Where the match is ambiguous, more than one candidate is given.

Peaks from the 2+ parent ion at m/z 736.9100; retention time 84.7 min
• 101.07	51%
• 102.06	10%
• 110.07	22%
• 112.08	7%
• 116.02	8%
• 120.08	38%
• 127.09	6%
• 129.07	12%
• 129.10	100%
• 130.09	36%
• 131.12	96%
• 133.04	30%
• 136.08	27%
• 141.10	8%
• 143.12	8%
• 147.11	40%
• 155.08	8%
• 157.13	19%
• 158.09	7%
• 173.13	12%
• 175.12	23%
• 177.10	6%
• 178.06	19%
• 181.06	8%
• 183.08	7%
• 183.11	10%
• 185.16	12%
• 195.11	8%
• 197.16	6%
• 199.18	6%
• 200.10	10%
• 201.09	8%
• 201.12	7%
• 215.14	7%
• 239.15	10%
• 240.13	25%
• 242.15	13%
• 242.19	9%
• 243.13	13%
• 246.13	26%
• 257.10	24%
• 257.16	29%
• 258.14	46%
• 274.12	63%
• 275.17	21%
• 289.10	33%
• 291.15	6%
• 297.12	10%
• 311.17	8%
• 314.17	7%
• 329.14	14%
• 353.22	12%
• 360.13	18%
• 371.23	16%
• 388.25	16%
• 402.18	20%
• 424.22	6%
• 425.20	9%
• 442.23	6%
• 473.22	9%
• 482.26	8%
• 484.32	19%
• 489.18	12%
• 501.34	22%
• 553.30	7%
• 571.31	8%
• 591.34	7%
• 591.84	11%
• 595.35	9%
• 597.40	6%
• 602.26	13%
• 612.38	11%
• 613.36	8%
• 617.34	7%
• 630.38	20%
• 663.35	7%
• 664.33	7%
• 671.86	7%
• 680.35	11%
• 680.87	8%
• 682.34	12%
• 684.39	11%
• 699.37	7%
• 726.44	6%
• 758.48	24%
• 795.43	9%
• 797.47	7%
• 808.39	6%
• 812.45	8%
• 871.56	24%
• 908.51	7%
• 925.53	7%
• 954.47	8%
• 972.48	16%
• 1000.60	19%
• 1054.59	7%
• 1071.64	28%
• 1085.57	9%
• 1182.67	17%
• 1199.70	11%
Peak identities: imm Q = 101.07; imm E = 102.06; y1-18 = 129.10; y1-17 = 130.09; imm C(cam) = 133.04; y1 = 147.11; a2 = 246.13; y2-18 = 257.16; y2-17 = 258.14; b2 = 274.12; y2 = 275.17; internal AEL = 314.17; internal QAE = 329.14; internal C[+57.0215]QA = 360.13; y3-17 = 371.23; y3 = 388.25; b3 = 402.18; internal QAEL = 442.23; b4 = 473.22; y4-17 = 484.32; internal C[+57.0215]QAE = 489.18; y4 = 501.34; y10-18^2 = 591.34; y10-17^2 = 591.84; b5 = 602.26; y5-18 = 612.38; y5-17 = 613.36; y5 = 630.38; y11-17^2 = 671.86; y6 = 758.48; y7 = 871.56; b8-18 = 954.47; b8 = 972.48; y8 = 1000.60; y9 = 1071.64; b9 = 1085.57; y10-17 = 1182.67; y10 = 1199.70
Match: LC[+57.0215]QAELKELLQK
Certainty: 0.99
PTMs: carbamidomethylation on C2 | Elemental formula: C64H113N17O20S | Matched intensity: 53% | Protein match: Protein S100-A3 (S100A3, P33764) | Location: 29-40 | Order not shown by the fragments: L1-C2

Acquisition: Source species: Homo sapiens. The sample: material: peripheral blood mononuclear cells; treatment: inflammatory stimulation; extract: nuclear proteins; method: Q Exactive LC-MS/MS. Enzymatic digestion was performed using trypsin. The fragmentation method was HCD.